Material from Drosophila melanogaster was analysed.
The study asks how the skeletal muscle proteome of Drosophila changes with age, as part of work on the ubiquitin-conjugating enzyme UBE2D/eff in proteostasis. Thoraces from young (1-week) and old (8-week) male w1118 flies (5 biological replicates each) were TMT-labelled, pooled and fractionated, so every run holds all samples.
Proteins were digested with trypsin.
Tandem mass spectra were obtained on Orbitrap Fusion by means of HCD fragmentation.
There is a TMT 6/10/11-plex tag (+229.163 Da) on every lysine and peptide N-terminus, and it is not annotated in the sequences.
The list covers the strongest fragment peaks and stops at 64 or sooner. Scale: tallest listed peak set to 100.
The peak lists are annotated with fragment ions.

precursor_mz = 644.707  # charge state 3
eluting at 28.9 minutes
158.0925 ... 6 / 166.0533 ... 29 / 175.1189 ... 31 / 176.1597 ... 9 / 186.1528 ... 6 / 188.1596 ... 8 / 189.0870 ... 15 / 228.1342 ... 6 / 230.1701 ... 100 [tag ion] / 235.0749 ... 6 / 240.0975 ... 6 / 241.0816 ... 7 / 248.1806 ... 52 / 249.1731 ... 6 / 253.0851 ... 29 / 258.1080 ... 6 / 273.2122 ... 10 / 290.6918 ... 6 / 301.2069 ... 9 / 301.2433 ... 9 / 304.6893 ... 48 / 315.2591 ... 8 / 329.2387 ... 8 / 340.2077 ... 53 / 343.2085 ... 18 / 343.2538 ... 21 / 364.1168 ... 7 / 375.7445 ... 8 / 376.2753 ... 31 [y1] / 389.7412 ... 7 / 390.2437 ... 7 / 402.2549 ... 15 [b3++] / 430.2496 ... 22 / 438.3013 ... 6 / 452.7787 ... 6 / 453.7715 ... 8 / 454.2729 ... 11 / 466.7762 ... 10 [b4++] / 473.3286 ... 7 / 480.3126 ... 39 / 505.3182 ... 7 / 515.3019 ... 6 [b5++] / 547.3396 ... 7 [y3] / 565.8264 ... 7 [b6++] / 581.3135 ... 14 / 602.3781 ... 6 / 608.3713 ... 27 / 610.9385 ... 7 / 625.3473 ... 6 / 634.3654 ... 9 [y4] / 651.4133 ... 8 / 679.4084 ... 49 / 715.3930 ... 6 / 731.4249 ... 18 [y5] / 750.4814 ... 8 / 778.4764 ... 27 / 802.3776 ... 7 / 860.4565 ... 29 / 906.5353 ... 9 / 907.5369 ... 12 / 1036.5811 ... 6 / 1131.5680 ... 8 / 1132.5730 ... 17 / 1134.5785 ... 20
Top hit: KSEEPTAPSGNK
Match confidence: 0.90
Calculated monoisotopic mass: 1931.0932 Da
Share of listed intensity explained: 20%
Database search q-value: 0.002
From protein: Heterochromatin protein 1 (Su(var)205, P05205)
Residues: 112-123
Species: Drosophila melanogaster
Observed mass: 1931.099 Da
Order not fixed by the main ion series: K1-E3, G10-N11